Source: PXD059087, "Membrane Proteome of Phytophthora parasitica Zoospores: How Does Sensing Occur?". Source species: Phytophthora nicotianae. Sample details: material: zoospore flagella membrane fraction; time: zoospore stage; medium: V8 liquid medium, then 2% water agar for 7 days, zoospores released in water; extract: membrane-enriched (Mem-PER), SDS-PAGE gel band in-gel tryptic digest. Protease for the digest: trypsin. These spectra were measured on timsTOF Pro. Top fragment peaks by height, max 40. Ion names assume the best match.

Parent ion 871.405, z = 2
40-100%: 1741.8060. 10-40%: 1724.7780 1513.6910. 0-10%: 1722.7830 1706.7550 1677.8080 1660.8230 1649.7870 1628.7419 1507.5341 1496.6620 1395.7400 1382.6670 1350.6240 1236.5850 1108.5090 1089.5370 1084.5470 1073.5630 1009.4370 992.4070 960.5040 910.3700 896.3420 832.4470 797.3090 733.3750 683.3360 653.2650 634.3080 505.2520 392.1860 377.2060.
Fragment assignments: y3+ +TEK 377.2060; y5+ +EQ 634.3080; y6+ +V 733.3750; y7+ +V 832.4470; y8+ +Q 960.5040; y9+ +E 1089.5370; y10+ +M[+15.9949] 1236.5850; y11+ +N 1350.6240; y12+ +Y 1513.6910; y13+ +D 1628.7419; b3+ +IDY 392.1860; b5+ +NM[+15.9949] 653.2650; b7+ +EQ 910.3700; b8+ +V 1009.4370; b9+ +V 1108.5090; y12-NH3+ 1496.6620; b8-NH3+ 992.4070; prec+ 1741.8060
Leading candidate: IDYNM[+15.9949]EQVVEQTEK
Chance of being right: 0.99
Calculated monoisotopic mass: 1740.7876 Da; Cleavages seen: 10 of 13; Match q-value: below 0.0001